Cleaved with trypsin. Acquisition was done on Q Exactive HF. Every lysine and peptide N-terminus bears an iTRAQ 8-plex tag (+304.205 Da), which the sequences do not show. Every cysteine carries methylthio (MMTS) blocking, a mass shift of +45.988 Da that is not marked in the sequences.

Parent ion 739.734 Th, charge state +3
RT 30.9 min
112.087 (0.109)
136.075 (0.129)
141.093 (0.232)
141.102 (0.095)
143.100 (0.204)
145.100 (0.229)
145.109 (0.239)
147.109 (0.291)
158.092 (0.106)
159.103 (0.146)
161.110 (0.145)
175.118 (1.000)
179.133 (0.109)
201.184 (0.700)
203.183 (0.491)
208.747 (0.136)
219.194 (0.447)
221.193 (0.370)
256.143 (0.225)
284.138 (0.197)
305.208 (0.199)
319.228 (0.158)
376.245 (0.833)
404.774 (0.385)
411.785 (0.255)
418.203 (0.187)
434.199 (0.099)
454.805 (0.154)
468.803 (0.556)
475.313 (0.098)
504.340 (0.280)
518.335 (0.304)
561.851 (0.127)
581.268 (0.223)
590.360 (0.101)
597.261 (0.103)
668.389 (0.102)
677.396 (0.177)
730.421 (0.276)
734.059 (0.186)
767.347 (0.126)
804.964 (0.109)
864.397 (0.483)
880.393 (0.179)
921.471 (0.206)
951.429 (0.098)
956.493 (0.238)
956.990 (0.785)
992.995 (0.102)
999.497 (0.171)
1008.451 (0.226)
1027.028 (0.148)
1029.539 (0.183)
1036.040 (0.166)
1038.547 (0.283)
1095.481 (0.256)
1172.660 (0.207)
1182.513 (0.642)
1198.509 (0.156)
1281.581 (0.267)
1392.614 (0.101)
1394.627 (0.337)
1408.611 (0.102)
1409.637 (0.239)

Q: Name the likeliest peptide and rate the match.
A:
1. AKQVSSGSPWYGADR (firm)

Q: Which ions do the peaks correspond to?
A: 175.118 is y1, 418.203 is y4, 581.268 is y5, 767.347 is y6, 864.397 is y7, 951.429 is y8, 1008.451 is y9, 1095.481 is y10, 1182.513 is y11, 1281.581 is y12, 1409.637 is y13, 921.471 is y14++, 376.245 is b1, 404.774 is b2++, 468.803 is b3++, 518.335 is b4++, 561.851 is b5++, 677.396 is b8++, 158.092 is y1-NH3, 1392.614 is y13-NH3, 668.389 is b8-H2O++, 734.059 is parent-NH3+++, 256.143 is int. PW-CO, 284.138 is int. PW, 112.087 is immonium R-NH3, 136.075 is immonium Y

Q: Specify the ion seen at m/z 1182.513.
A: The annotation at m/z 1182.513 is y11, which stands for the last 11 residues (SSGSPWYGADR), charge 1+.

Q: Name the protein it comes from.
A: Chlorophyll a-b binding protein, chloroplastic (A0A3B6NJQ4), residues 108 to 122 (not unique: other genes encoding it, 10).